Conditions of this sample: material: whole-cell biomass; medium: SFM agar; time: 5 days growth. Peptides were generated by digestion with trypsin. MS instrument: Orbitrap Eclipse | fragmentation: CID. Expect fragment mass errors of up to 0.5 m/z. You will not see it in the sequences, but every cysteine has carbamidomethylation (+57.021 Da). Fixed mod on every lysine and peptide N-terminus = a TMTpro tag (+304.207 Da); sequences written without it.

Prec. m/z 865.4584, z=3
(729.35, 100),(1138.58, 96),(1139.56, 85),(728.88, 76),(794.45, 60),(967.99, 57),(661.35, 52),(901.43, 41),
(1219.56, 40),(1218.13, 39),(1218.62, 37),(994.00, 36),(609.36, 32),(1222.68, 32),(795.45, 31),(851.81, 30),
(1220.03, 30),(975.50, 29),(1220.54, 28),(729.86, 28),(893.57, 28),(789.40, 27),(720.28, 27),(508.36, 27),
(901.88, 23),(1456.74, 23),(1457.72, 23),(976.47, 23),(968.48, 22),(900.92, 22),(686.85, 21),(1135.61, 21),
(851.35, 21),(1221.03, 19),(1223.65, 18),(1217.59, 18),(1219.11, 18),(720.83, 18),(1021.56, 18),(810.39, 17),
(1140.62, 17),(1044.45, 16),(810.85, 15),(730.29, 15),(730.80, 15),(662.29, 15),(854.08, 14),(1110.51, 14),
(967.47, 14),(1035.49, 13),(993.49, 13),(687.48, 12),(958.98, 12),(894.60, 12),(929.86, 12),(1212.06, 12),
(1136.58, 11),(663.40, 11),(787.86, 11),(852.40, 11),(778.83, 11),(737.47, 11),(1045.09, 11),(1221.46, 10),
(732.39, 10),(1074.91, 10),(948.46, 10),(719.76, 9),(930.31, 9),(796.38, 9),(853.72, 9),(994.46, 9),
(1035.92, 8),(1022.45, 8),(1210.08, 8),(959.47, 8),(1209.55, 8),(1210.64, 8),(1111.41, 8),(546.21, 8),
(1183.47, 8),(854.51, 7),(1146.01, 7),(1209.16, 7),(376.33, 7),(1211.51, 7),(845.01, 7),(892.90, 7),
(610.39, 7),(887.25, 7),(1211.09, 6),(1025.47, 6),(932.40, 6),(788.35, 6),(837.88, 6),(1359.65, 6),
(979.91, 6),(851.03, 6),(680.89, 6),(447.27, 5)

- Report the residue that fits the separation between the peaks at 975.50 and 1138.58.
  Between the peaks lies a gap of 163.08, matching tyrosine (Y), for which the residue mass is 163.06.

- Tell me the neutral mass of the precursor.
  Applying (m/z − 1.00728) × 3 yields 2593.353 Da.

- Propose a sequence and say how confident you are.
  AAVDAGWYPHSNQVGQTGK 0.99

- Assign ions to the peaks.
  y2 = 508.36; y3 = 609.36; y4 = 737.47; y5 = 794.45; y6 = 893.57; y7 = 1021.56; y8 = 1135.61; y9 = 1222.68; y10 = 1359.65; y11 = 1456.74; y11++ = 729.35; y12++ = 810.39; y15++ = 967.99; y16++ = 1025.47; b1 = 376.33; b2 = 447.27; b3 = 546.21; b4 = 661.35; b5 = 732.39; b6 = 789.40; b7 = 975.50; b8 = 1138.58; b10++ = 686.85; b12++ = 787.86; b13++ = 851.81; b14++ = 901.43; b16++ = 993.49; b17++ = 1044.45; b9-H2O = 1217.59; y18++ or a8 = 1110.51; y3 13C = 610.39; b4 13C = 662.29; y5 13C = 795.45; y6 13C = 894.60; b7 13C = 976.47; y7 13C = 1022.45; y8 13C = 1136.58; b8 13C = 1139.56; y9 13C = 1223.65; y11 13C = 1457.72